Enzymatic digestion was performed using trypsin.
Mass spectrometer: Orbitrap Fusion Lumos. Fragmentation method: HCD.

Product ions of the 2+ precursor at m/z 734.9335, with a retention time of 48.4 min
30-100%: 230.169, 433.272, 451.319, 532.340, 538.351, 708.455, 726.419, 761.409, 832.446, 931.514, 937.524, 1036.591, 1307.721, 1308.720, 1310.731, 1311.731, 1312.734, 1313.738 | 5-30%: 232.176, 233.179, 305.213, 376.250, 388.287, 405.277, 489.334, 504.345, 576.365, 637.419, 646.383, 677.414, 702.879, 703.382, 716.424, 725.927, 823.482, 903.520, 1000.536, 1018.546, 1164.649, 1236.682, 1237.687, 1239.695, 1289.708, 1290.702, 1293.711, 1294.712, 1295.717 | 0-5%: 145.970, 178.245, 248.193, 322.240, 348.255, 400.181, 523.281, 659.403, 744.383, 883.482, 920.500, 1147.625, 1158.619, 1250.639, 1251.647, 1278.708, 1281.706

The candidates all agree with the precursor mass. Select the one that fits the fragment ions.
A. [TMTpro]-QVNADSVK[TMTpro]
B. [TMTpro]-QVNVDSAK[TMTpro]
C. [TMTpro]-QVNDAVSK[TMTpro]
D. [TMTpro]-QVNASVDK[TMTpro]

It's C: [TMTpro]-QVNDAVSK[TMTpro]. b and y ion matches: 10 for A, 8 for B, 14 for C and 9 for D.

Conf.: secure, 99%
Ion assignments:
ion	m/z
y1	451.319
y2	538.351
y3	637.419
y4	708.455
y5	823.482
y6	937.524
y7	1036.591
b1	433.272
b2	532.340
b3	646.383
b4	761.409
b5	832.446
b6	931.514
b7	1018.546
y6-17	920.500
b4-17	744.383
b7-18	1000.536
a1	405.277
a2	504.345
a6	903.520
p-18(2+)	725.927
p-17(2+)	726.419
internal VNDA	400.181
tag ion	305.213